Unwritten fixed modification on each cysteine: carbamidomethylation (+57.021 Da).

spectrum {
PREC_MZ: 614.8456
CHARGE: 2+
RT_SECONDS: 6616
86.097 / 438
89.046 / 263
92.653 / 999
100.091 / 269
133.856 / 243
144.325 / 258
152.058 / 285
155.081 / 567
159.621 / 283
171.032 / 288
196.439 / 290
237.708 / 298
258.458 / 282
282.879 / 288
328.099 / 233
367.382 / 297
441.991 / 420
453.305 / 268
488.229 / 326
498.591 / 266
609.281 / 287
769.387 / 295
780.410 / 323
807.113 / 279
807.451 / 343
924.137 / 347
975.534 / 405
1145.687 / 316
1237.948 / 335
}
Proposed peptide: GPVPAFLPFQR
Confidence in the match: highly likely, 90%
Explained intensity: 18%
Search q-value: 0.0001
Protein: Negative elongation factor E (NELFE, A0A671WRH0)
Taxon: Sparus aurata
Order taken from the database: G1-P2, P4-A5, F6-R11
Assignments: b2 155.08, imm L/I 86.10, y8 975.53, y6 807.45

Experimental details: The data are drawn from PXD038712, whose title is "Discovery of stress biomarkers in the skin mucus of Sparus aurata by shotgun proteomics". Sampled organism(s): Sparus aurata. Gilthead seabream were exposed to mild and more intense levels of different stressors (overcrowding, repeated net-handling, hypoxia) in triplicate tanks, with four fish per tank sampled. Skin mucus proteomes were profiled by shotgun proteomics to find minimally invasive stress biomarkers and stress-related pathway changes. The sample: material: skin mucus; treatment: hypoxia. Enzymatic digestion was performed using trypsin. Instrument of acquisition: Q Exactive.